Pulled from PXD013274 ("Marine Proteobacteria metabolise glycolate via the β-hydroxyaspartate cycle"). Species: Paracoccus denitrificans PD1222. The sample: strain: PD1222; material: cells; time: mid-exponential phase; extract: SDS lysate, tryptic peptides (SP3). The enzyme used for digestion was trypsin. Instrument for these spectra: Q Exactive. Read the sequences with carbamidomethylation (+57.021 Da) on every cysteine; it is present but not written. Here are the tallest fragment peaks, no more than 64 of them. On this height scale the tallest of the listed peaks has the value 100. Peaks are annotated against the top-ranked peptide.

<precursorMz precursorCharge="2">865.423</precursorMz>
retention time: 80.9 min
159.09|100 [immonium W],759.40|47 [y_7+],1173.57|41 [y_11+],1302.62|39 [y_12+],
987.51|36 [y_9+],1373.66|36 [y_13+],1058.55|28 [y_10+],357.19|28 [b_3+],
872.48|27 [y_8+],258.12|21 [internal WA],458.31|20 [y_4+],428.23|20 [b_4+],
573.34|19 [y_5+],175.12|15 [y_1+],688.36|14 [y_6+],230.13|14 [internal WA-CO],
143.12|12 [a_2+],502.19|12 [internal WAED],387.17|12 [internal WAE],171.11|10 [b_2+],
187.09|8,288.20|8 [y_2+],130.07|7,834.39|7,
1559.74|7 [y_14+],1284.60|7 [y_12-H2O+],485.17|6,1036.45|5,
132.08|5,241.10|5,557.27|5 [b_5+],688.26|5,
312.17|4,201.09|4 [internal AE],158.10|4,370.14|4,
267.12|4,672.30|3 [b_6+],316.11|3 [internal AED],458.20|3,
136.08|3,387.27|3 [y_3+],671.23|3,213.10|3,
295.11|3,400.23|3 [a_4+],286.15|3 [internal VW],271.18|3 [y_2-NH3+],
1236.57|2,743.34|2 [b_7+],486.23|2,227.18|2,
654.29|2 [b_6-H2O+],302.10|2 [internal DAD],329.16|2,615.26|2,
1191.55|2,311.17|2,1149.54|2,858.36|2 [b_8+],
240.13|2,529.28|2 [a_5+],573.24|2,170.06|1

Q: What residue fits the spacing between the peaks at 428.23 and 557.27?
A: The two peaks differ by 129.04; this matches glutamate (E), residue mass 129.04.

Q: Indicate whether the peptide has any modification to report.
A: Nope.

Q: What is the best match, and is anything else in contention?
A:
1. AVWAEDADIADDAVIR: 0.99

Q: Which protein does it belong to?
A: 2-hydroxychromene-2-carboxylate isomerase (Pden_3822, A1B8P4), residues 117 to 132.

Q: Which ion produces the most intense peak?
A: m/z 159.09: immonium W, the immonium ion of tryptophan.